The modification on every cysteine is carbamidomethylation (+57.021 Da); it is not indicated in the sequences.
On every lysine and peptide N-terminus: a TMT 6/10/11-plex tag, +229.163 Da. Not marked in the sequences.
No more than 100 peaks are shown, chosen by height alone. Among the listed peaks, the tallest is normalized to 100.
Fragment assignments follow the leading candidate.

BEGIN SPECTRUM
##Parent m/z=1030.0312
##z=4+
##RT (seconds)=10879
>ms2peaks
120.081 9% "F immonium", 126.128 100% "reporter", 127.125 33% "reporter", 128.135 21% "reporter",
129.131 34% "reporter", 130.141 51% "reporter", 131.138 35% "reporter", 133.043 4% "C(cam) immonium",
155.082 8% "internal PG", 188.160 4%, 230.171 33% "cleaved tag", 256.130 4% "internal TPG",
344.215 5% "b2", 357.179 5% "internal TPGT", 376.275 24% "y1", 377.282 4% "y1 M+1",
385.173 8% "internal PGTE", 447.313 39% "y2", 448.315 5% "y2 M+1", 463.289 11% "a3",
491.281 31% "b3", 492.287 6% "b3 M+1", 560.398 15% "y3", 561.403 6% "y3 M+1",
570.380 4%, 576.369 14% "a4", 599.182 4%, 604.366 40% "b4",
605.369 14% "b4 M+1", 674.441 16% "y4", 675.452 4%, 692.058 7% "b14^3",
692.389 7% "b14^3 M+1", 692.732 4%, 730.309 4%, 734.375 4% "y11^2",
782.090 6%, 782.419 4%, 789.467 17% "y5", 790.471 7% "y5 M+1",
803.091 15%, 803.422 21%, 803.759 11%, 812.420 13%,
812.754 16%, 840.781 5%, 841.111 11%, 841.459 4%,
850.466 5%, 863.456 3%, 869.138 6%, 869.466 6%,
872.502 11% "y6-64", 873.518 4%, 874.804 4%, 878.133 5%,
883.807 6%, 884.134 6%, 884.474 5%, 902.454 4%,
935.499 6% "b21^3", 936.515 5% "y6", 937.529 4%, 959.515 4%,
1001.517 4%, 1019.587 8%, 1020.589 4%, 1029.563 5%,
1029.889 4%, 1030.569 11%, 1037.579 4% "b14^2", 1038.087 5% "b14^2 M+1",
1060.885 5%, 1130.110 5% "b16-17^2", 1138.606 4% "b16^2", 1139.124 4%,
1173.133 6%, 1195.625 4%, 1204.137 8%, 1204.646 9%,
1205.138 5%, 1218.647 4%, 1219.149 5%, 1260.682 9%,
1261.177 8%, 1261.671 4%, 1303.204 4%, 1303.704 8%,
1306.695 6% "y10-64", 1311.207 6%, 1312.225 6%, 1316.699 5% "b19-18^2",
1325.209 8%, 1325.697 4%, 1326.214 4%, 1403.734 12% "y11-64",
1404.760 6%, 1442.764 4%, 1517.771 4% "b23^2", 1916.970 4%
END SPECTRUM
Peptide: GGFLPPEEIKERFDSN[Deamidated]CITPGTEFM[Oxidation]DNLAK, leaning; alternatively GGFLPPEEIKERFDSNCITPGTEFM[Oxidation]DNLAK as its M+1 isotope, doubtful
A deamidated peptide is hard to tell from a heavier isotope of the unmodified one.
From protein: 5'-3' exoribonuclease 2 (Xrn2, Q9DBR1)
Taxon: Mus musculus

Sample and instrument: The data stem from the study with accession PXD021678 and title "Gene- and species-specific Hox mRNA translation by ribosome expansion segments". The sample material stems from Mus musculus. Recorded for this sample: strain: C3H/10T1/2; material: cell lysate; extract: 4xS1m aptamer RNA pulldown, RNase A eluate. Proteins were cut into peptides with trypsin. How were the spectra acquired? On LTQ Orbitrap Elite, using HCD.